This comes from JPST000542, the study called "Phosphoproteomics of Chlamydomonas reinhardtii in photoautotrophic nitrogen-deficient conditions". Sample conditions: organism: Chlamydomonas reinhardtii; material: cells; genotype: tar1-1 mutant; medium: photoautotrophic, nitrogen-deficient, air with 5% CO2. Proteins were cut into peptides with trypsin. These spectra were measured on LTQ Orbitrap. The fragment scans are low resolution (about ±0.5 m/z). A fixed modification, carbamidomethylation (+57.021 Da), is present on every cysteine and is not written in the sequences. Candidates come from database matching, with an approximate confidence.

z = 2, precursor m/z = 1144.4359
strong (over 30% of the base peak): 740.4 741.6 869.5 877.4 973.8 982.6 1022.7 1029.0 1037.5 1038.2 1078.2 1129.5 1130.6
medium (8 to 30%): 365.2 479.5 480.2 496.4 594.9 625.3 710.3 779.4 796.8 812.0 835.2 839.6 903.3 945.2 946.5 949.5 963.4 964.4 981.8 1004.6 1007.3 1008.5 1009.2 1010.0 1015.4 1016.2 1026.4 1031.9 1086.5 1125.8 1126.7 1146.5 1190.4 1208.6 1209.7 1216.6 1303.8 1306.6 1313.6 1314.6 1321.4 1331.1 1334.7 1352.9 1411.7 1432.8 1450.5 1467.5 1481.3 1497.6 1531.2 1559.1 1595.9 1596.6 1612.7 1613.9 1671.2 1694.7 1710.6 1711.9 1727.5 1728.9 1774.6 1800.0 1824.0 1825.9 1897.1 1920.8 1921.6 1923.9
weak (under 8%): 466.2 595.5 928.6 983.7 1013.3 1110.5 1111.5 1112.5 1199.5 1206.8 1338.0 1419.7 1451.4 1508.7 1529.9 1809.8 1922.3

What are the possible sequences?
RLPEEDELFS[Phospho]DS[Phospho]DDDAFK
Chance of being right: 0.99

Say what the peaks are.
365.2  y3
480.2  y4
595.5  y5
710.3  y6
877.4  y7
1306.6  y10
1419.7  y11
496.4  b4
625.3  b5
740.4  b6
869.5  b7
982.6  b8
1129.5  b9
1411.7  b11
779.4  y7-H3PO4
1208.6  y10-H3PO4
1450.5  y12-H3PO4
1694.7  y14-H3PO4
1774.6  y14-H2O
1920.8  y16-H3PO4
964.4  b8-H2O
1111.5  b9-H2O
1112.5  b9-NH3
1313.6  b11-H3PO4
1710.6  b14-H3PO4
1022.7  b17-H3PO4++
741.6  b6 13C
983.7  b8 13C
1130.6  b9 13C
1209.7  y10-H3PO4 13C
1314.6  b11-H3PO4 13C
1451.4  y12-H3PO4 13C